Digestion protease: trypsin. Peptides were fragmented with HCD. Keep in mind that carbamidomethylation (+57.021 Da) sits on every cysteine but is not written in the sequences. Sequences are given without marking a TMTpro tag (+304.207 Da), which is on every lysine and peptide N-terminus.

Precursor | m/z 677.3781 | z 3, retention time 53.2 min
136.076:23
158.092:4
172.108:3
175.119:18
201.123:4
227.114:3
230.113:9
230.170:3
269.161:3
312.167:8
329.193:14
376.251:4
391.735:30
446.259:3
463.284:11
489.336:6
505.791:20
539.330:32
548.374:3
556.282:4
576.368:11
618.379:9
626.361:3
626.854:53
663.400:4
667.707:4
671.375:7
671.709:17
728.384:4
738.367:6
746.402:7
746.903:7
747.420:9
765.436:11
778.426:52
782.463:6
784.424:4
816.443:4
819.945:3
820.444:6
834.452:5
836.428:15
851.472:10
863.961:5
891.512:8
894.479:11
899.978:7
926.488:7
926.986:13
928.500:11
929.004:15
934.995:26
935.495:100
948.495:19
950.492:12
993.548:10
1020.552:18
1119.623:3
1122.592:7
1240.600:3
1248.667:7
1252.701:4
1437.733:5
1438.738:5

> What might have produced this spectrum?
{"SAISDIEVESRPLPGR": "firm, 99%"}

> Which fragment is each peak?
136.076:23 ?
158.092:4 y1-NH3
172.108:3 ?
175.119:18 y1
201.123:4 internal-IS
227.114:3 ?
230.113:9 ?
230.170:3 ?
269.161:3 ?
312.167:8 y3-NH3
329.193:14 y3
376.251:4 ?
391.735:30 y7++
446.259:3 ?
463.284:11 b2
489.336:6 ?
505.791:20 y9++
539.330:32 y5
548.374:3 a3
556.282:4 ?
576.368:11 b3
618.379:9 ?
626.361:3 ?
626.854:53 y11++
663.400:4 b4
667.707:4 ?
671.375:7 precursor-H2O+++
671.709:17 precursor-NH3+++
728.384:4 ?
738.367:6 ?
746.402:7 b11++
746.903:7 b11++ M+1
747.420:9 ?
765.436:11 y7-NH3
778.426:52 b5
782.463:6 y7
784.424:4 y14++
816.443:4 ?
819.945:3 y15++
820.444:6 y15++ M+1
834.452:5 ?
836.428:15 ?
851.472:10 b13++
863.961:5 ?
891.512:8 b6
894.479:11 y8-NH3
899.978:7 ?
926.488:7 ?
926.986:13 ?
928.500:11 b15++
929.004:15 b15++ M+1
934.995:26 ?
935.495:100 ?
948.495:19 ?
950.492:12 ?
993.548:10 y9-NH3
1020.552:18 b7
1119.623:3 b8
1122.592:7 y10-NH3
1240.600:3 ?
1248.667:7 b9
1252.701:4 y11
1437.733:5 y13-NH3
1438.738:5 y13-NH3 M+1

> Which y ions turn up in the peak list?
y1, y3, y5, y7, y9, y11, y14 and y15.